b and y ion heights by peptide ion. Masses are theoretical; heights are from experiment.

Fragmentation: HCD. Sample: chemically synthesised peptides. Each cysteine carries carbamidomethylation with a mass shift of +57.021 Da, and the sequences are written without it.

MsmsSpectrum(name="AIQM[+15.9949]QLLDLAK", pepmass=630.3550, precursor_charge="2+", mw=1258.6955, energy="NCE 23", mz=[147.1128,185.1284,218.1499,313.1870,331.2340,446.2609,460.2224,538.2944,559.3450,588.2810,672.4291,800.4876,814.4492,947.5230,1075.5817], ab=[100.00,76.37,54.83,62.35,29.03,68.80,21.51,78.52,51.61,17.20,30.10,35.47,17.20,45.17,17.20], ion=["y1","b2","y2","b3","y3","y4","b4","y9^2","y5","b5","y6","y7","b7","y8","y9"])

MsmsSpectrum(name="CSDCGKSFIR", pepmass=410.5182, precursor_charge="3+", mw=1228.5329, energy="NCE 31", mz=[175.1190,248.0699,261.6554,288.2030,325.7029,354.2136,363.0969,434.2289,435.2714,491.7424,522.3035,535.2584,650.3984,707.4199,867.4506], ab=[39.99,9.00,2.00,21.00,2.00,13.00,10.00,99.02,26.00,46.00,100.00,64.99,12.00,39.99,11.00], ion=["y1","b2","y4^2","y2","y5^2","y6^2","b3","y7^2","y3","y8^2","y4","y9^2","y5","y6","y7"])

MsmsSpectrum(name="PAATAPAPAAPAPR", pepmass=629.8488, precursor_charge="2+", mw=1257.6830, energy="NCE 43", mz=[169.0972,175.1190,240.1343,272.1717,340.1979,341.1819,343.2088,412.2191,424.2429,440.2616,511.2987,582.3358,679.3886,750.4257,847.4785,918.5156,1019.5632,1090.6003,1161.6375], ab=[100.00,5.00,74.02,9.00,8.00,13.00,2.00,3.00,4.00,20.00,8.00,5.00,24.00,8.00,75.00,13.00,8.00,5.00,3.00], ion=["b2","y1","b3","y2","y7^2","b4","y3","b5","y9^2","y4","y5","y6","y7","y8","y9","y10","y11","y12","y13"])

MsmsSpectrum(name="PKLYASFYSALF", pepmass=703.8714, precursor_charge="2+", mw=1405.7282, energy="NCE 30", mz=[166.0863,226.1550,279.1703,339.2391,502.3024,529.2713,564.7899,573.3395,660.3715,807.4399,970.5033,1057.5353,1128.5724,1241.6565], ab=[52.98,18.01,64.99,9.00,6.00,17.00,12.00,18.01,13.00,21.00,18.99,22.00,100.00,26.00], ion=["y1","b2","y2","b3","b4","b9^2","b10^2","b5","b6","b7","b8","b9","b10","b11"])

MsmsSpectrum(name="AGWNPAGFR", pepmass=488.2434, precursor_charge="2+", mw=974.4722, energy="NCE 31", mz=[129.0659,175.1190,274.1530,315.1452,331.1745,379.2088,429.1881,450.2459,547.2987,661.3416,847.4210,904.4424], ab=[2.00,3.00,8.00,9.00,2.00,6.00,6.00,7.00,100.00,34.01,2.00,2.00], ion=["b2","y1","y5^2","b3","y6^2","y3","b4","y4","y5","y6","y7","y8"])

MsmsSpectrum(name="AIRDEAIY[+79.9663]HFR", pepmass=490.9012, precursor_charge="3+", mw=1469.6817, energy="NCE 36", mz=[175.1190,185.1284,228.6319,230.1268,293.1532,322.1874,341.2296,351.6416,385.2138,408.1836,443.7022,456.2565,459.2463,585.2991,643.7875,656.3362,700.3295,702.2759,769.4203,815.3600,886.3971,1012.4500,1130.4667], ab=[37.99,4.00,1.00,32.01,4.00,58.01,7.00,23.00,3.00,12.00,5.00,23.00,58.01,85.01,9.00,100.00,7.00,95.02,32.01,17.00,5.00,7.00,2.00], ion=["y1","b2","b4^2","y3^2","b5^2","y2","b3","y4^2","b7^2","y5^2","y6^2","b4","y3","b5","y9^2","b6","y10^2","y4","b7","y5","y6","b8","y8"])

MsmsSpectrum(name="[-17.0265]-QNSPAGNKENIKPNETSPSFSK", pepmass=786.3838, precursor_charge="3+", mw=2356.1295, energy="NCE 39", mz=[147.1128,226.0822,234.1448,313.1143,381.2133,410.1670,468.2453,481.2041,538.2256,565.2980,611.3091,652.3301,753.3777,853.4106,882.4203,909.4061,996.4633,1023.4490,1093.5160,1136.5331,1221.6110,1264.6281], ab=[37.99,39.99,64.01,18.01,29.00,37.99,35.01,23.00,12.00,100.00,8.00,29.00,18.99,2.00,10.00,15.00,15.00,28.00,43.99,6.00,7.00,3.00], ion=["y1","b2","y2","b3","y3","b4","y4","b5","b6","y5","y11^2","y6","y7","b16^2","y8","b9","y9","b10","y10","b11","y11","b12"])

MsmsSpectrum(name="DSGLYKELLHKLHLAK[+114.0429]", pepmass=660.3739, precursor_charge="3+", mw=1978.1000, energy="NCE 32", mz=[203.0663,260.0877,261.1557,332.1928,373.1718,445.2769,480.7905,536.2351,582.3358,642.8510,695.4199,699.3930,722.4434,767.9225,793.3727,803.9750,823.5148,824.4645,859.9830,889.0278,906.4567,960.5737,1019.5408,1156.5997], ab=[11.00,29.00,100.00,48.00,27.00,18.01,24.00,10.00,22.00,20.00,18.01,14.00,29.00,28.00,20.00,64.99,35.01,32.01,64.99,35.01,28.00,22.00,24.00,13.00], ion=["b2","b3","y1","y2","b4","y3","y7^2","b5","y4","b11^2","y5","b12^2","y11^2","b13^2","b7","y12^2","y6","b14^2","b15^2","y14^2","b8","y7","b9","b10"])